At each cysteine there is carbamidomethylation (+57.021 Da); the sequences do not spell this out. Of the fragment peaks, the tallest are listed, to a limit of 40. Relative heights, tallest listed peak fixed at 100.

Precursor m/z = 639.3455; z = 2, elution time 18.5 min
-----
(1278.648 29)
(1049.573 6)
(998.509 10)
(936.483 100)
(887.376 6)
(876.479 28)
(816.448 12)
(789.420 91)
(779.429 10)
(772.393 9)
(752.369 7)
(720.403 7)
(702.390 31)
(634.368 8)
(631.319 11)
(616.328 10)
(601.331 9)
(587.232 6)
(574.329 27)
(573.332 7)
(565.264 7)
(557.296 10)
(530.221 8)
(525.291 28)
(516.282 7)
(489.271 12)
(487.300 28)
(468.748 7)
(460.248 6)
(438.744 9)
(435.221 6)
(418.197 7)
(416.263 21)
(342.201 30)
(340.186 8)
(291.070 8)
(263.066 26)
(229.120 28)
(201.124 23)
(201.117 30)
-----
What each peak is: 936.483 -> y9, 789.420 -> y8, 702.390 -> y7, 342.201 -> b3, 229.120 -> b2, 487.300 -> y5, 525.291 -> y10²⁺, 574.329 -> y6, 201.124 -> a2, 416.263 -> y4, 489.271 -> b4, 772.393 -> y8-NH3, 468.748 -> y9²⁺, 516.282 -> y10-H2O²⁺, 1049.573 -> y10
Putative peptide: DLIFSQSAGALR
Assignment confidence: 99%
PTMs: none
Formula: C56H92N16O18
Calculated monoisotopic mass: 1276.6776 Da
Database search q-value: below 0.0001
Source protein: Alcohol O-acetyltransferase 2 (ATF2, P53296)
Location: 475-486
Organism: Saccharomyces cerevisiae
Measured neutral mass: 1276.676 Da
Residues the ladder does not order: D1-L2, G9-R12

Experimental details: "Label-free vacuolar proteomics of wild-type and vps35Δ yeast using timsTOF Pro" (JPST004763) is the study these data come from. The sample is from Saccharomyces cerevisiae. Sample conditions: strain: BY4741; material: isolated vacuoles; genotype: vps35 deletion; time: stationary phase. The peptides come from proteins digested with trypsin. For these measurements the instrument was timsTOF Pro.